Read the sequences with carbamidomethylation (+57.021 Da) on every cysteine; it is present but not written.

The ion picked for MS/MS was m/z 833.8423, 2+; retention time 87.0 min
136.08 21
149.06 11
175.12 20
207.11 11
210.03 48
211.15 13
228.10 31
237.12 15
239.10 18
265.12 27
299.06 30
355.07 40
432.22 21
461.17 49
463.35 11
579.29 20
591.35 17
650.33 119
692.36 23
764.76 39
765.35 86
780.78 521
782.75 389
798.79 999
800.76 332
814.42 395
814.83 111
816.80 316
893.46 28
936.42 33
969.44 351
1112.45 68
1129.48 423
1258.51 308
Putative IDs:
1. SSAYECGFDAFGEAR (prob. 99%)
Chemical formula: C71H99N19O26S | Monoisotopic mass: 1665.6729 Da | Mass error: -1.7 ppm | Cleavages seen: 8 of 14 | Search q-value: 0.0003 | Protein match: NADH-ubiquinone oxidoreductase chain 3 (CHLRE_08g378900v5, Q6V502) | Position in protein: 201-215 | Precursor neutral mass: 1665.670 Da | Stretches of unproven order: S1-Y4, G7-F8, G12-A14
Peak identities: 175.12 (y1); 432.22 (y4); 579.29 (y5); 650.33 (y6); 765.35 (y7); 969.44 (y9); 1129.48 (y10); 1258.51 (y11); 1112.45 (y10-NH3); 228.10 (b3-H2O); 136.08 (Imm-Y)

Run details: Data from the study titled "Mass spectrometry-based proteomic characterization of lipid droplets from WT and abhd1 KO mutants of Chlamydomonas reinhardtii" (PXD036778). The sample was prepared from Chlamydomonas reinhardtii. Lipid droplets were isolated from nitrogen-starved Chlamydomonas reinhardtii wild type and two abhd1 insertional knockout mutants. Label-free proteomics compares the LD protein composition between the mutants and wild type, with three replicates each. Conditions of this sample: material: isolated lipid droplets; treatment: nitrogen starvation; genotype: abhd1-1 knockout. The proteins were cleaved with trypsin. Instrument used: Q Exactive HF.